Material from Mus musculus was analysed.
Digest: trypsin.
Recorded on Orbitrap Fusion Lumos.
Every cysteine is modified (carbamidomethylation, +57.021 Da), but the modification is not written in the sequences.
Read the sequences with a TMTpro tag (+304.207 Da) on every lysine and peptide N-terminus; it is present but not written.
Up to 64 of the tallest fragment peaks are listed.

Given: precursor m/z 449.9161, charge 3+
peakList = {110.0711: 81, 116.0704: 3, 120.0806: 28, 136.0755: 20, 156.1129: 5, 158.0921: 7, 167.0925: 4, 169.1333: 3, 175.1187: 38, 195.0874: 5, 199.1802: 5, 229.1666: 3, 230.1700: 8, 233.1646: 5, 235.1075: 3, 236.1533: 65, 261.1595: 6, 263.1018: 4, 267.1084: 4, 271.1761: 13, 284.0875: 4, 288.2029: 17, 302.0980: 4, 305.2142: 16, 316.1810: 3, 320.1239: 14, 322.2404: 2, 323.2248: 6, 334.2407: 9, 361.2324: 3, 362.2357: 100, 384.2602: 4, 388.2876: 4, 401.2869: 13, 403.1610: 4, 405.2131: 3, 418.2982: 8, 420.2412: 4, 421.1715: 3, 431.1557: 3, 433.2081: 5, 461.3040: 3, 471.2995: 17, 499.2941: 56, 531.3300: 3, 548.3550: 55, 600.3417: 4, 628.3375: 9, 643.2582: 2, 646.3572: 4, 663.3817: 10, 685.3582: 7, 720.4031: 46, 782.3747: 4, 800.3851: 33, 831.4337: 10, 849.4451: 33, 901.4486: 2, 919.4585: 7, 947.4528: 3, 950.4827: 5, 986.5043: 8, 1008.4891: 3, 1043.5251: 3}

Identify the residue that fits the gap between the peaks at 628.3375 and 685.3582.
The observed gap, 57.0207, agrees with the residue mass of glycine (G), 57.0215.

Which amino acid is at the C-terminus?
That is arginine (R).

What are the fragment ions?
175.12 → y1 +R
288.20 → y2 +I
401.29 → y3 +L
548.36 → y4 +F
663.38 → y5 +D
720.40 → y6 +G
849.45 → y7 +E
986.50 → y8 +H
362.24 → b1 +G
499.29 → b2 +H
628.34 → b3 +E
685.36 → b4 +G
800.39 → b5 +D
947.45 → b6 +F
158.09 → y1-NH3
271.18 → y2-NH3
384.26 → y3-NH3
531.33 → y4-NH3
646.36 → y5-NH3
831.43 → y7-H2O
782.37 → b5-H2O
334.24 → a1
471.30 → a2
600.34 → a3
919.46 → a6
233.16 → internal FL-CO
235.11 → internal DF-CO
261.16 → internal FL
263.10 → internal DF
267.11 → internal HE
284.09 → internal EGD-H2O
302.10 → internal EGD
320.12 → internal GDF
433.21 → internal GDFL
110.07 → Imm-H
120.08 → Imm-F
305.21 → intact tag

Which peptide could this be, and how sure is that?
GHEGDFLIR - almost certain, 99%

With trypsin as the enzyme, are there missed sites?
No missed cleavages.

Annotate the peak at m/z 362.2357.
The identity of the m/z 362.2357 peak is b1: the first residue (G), charge 1+.

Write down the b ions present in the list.
b1, b2, b3, b4, b5 and b6.

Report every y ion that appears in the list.
y1, y2, y3, y4, y5, y6, y7 and y8.